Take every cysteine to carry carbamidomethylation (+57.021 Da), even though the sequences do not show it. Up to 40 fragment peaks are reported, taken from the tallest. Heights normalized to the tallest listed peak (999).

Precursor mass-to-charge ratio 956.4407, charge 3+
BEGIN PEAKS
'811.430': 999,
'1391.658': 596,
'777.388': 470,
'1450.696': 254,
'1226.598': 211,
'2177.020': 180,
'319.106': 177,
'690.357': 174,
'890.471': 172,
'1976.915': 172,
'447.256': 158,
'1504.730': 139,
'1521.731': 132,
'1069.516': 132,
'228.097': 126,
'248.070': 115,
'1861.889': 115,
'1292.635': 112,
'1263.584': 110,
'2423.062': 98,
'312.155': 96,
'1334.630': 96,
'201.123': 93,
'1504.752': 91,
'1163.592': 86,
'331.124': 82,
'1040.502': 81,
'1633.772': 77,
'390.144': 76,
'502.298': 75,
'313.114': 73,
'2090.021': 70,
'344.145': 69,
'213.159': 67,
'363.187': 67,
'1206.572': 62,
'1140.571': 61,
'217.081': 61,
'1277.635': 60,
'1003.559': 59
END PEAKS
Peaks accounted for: y(3) +SEK (363.187) | y(10) (1069.516) | y(11) +H (1206.572) | y(12) +G (1263.584) | y(13) +A (1334.630) | y(14) +G (1391.658) | y(15) +I (1504.730) | y(16) +E (1633.772) | y(18) +DL (1861.889) | y(19) +D (1976.915) | y(20) +L (2090.021) | y(21) +S (2177.020) | b(2) +LS (201.123) | b(3)-18 (312.155) | internal SEN-18 (313.114) | internal SEN (331.124) | internal LDD (344.145)
What it could be:
1. LSENSCSLDDLEIGAGHLSSSAFNSEK 0.99
PTMs: only the fixed ones
Error: +2.6 ppm
Share of listed intensity explained: 36%
Cleavages seen: 13 of 26
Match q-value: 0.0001
Source protein: LIM domain and actin-binding protein 1 (Lima1, F1LR10)
Residues: 224-250
Protein's organism: Rattus norvegicus
Observed mass: 2866.300 Da

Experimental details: Species: Rattus norvegicus. Recorded for this sample: material: bone marrow mesenchymal stem cells (lysate); pull-down: anti-IPO7 antibody; extract: immunoprecipitate. Peptides were produced with trypsin as the protease. The measurements were made on Q Exactive. Fragment peaks have been charge-reduced to 1+ wherever their charge could be determined.